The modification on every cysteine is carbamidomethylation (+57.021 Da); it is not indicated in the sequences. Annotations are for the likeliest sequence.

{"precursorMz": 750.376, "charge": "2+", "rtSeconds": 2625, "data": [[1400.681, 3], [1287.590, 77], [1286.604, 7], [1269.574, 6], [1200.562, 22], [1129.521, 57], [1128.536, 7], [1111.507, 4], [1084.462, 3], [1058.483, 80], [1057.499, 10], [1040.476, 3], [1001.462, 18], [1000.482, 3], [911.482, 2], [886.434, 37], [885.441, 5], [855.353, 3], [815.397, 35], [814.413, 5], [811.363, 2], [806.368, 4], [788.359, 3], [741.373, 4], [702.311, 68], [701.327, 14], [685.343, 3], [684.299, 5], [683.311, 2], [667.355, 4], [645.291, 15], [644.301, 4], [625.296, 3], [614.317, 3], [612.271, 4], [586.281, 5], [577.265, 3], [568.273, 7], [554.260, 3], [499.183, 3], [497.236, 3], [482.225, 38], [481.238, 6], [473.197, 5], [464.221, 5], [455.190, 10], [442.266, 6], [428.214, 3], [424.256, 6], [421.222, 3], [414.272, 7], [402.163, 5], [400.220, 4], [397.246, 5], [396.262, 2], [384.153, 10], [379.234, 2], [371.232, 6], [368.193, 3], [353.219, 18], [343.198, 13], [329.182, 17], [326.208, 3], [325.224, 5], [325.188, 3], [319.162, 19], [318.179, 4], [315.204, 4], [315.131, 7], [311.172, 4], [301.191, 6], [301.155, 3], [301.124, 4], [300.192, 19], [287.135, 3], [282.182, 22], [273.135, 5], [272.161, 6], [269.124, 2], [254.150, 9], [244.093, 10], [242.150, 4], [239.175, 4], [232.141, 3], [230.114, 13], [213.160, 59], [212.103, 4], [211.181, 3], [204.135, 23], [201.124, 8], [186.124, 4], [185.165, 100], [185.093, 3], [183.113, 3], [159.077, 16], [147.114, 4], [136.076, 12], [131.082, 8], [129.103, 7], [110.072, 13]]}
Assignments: y(1) at 147.114 | y(2) at 204.135 | y(3) at 319.162 | y(4) at 482.225 | y(5) at 645.291 | y(6) at 702.311 | y(7) at 815.397 | y(8) at 886.434 | y(9) at 1001.462 | y(10) at 1058.483 | y(11) at 1129.521 | y(12) at 1200.562 | y(13) at 1287.590 | y(13)++ at 644.301 | y(14) at 1400.681 | b(2) at 213.160 | b(3) at 300.192 | b(4) at 371.232 | b(5) at 442.266 | b(7) at 614.317 | y(1)-H2O at 129.103 | y(2)-H2O at 186.124 | y(10)-H2O at 1040.476 | y(11)-H2O at 1111.507 | y(13)-H2O at 1269.574 | b(3)-H2O at 282.182 | b(4)-H2O at 353.219 | b(5)-H2O at 424.256 | a(2) at 185.165 | a(5) at 414.272 | precursor-H2O++ at 741.373 | SA-CO internal at 131.082 | SA internal at 159.077 | LS-H2O internal at 183.113 | LS internal at 201.124 | SAA-H2O internal at 212.103 | SAA internal at 230.114 | ALG internal at 242.150 | AGD internal at 244.093 | LSA-H2O internal at 254.150 | LSA internal at 272.161 | SAAG internal at 287.135 | AAGD internal at 315.131 | LSAA internal at 343.198 | GYYN(+0.98) internal at 499.183 | imm Y at 136.076
Peptide: VLSAAGDALGYYN(+0.98)GK (near certain, 99%)
PTMs: deamidation on N13; Intensity explained: 77%; Organism: Homo sapiens; Observed mass: 1498.737 Da

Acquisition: Sample species: Homo sapiens. Fragmentation technique: HCD.